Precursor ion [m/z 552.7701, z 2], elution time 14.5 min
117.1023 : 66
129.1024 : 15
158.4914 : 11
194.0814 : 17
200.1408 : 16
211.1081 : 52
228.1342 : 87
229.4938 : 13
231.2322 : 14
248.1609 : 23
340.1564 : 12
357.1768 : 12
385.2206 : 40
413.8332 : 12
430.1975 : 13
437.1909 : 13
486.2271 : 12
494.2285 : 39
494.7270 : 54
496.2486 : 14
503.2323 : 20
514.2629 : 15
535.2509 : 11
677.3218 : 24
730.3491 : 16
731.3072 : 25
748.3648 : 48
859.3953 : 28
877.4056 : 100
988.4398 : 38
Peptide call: VQEAYEHTK - 0.99
Modified residues: none
Theoretical neutral mass: 1103.5247 Da
Error: +0.8 ppm
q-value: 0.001
Organism: Ramazzottius varieornatus
Ions assigned:
877.41,y7
228.13,b2
494.73,y8-NH3 2+
211.11,b2-NH3
748.36,y6
385.22,y3
494.23,y8-H2O 2+
988.44,y8-NH3
859.40,y7-H2O
677.32,y5
248.16,y2
503.23,y8 2+
200.14,a2
730.35,y6-H2O
129.10,y1-H2O
514.26,y4
496.25,y4-H2O
430.20,y7-H2O 2+
357.18,b3

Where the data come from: Organisms in this study: Ramazzottius varieornatus and Hypsibius exemplaris. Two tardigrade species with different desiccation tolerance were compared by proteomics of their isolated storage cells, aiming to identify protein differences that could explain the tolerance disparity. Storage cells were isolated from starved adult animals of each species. The sample: material: storage cells; treatment: starved 48 h. The peptides come from proteins digested with trypsin. Acquired on Orbitrap Exploris 480 with HCD.